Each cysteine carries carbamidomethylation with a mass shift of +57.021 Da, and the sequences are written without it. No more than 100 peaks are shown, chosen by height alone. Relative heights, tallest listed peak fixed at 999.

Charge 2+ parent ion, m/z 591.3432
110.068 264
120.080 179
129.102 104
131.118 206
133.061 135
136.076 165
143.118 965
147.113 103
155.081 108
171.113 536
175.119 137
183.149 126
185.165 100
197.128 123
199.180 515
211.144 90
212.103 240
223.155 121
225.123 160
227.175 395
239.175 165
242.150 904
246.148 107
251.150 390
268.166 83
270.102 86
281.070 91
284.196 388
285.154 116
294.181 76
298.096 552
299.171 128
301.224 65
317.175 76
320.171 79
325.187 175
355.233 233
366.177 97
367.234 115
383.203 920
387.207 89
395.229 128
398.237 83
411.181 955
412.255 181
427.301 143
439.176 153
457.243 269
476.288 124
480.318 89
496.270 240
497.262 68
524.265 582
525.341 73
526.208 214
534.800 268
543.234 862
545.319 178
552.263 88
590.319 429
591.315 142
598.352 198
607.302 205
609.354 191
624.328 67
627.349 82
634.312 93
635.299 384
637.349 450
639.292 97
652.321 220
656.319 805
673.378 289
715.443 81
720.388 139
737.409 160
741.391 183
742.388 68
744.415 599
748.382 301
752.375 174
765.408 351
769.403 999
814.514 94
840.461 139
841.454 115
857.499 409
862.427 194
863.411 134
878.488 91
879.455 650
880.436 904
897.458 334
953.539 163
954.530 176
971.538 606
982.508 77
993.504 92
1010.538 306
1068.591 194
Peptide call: LPNLAQWLAR, 90%
Modifications: none; Molecular formula: C55H88N16O13; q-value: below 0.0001; Source protein: Glutathione transferase (g.38216, A0A1B6FDS3); Precursor neutral mass: 1180.672 Da; Order not fixed by the main ion series: W7-A9
Labelled peaks:
| m/z | ion |
|---|---|
| 175.119 | y1 |
| 183.149 | a2 |
| 211.144 | b2 |
| 325.187 | b3 |
| 534.800 | y9++ |
| 545.319 | y4 |
| 673.378 | y5 |
| 744.415 | y6 |
| 857.499 | y7 |
| 971.538 | y8 |
| 1068.591 | y9 |

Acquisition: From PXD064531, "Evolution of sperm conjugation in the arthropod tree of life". Experimental condition: organism: Cuerna striata; material: spermatostyles (pooled from several males); extract: SDS-PAGE gel slice, in-gel tryptic digest; fraction: gel slice 3. The digest was prepared with trypsin. Run on Orbitrap Fusion Lumos.